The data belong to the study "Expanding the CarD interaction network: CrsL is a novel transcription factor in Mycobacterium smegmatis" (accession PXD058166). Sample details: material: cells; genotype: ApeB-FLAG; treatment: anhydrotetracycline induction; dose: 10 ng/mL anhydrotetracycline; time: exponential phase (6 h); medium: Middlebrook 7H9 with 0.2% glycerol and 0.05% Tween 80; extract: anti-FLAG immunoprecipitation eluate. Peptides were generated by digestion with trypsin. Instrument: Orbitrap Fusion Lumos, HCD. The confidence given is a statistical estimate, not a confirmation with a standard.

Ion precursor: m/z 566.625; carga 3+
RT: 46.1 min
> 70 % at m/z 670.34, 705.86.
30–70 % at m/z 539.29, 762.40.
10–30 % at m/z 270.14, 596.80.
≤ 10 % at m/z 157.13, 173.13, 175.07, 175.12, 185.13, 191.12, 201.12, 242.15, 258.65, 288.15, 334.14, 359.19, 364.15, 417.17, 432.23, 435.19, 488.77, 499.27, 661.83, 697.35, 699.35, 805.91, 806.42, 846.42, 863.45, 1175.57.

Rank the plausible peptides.
SSLAFDTIFAEGQRR (confidence 99%)

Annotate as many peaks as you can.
[(157.13, "internal LA-CO"), (173.13, "internal SL-CO"), (175.07, "b2"), (175.12, "y1"), (185.13, "internal LA"), (201.12, "internal SL"), (258.65, "y4²⁺"), (270.14, "b3-H2O"), (288.15, "b3"), (334.14, "internal AFD"), (359.19, "b4"), (364.15, "internal FDT"), (432.23, "y7²⁺"), (435.19, "internal AFDT"), (488.77, "y8²⁺"), (499.27, "y4-NH3"), (539.29, "y9²⁺"), (596.80, "y10²⁺"), (661.83, "y11-NH3²⁺"), (670.34, "y11²⁺"), (697.35, "y12-NH3²⁺"), (699.35, "y6-NH3"), (705.86, "y12²⁺"), (762.40, "y13²⁺"), (805.91, "y14²⁺"), (806.42, "y14²⁺ M+1"), (846.42, "y7-NH3"), (863.45, "y7"), (1175.57, "y10-NH3")]

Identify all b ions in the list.
b2, b3 and b4.

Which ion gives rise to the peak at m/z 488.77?
The ion y8²⁺ gives the peak at m/z 488.77; it corresponds to the last 8 residues (IFAEGQRR), charge 2+.

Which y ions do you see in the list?
y1, y4, y7, y8, y9, y10, y11, y12, y13 and y14.

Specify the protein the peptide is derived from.
UvrABC system protein A (uvrA, A0QYW4), residues 39 to 53.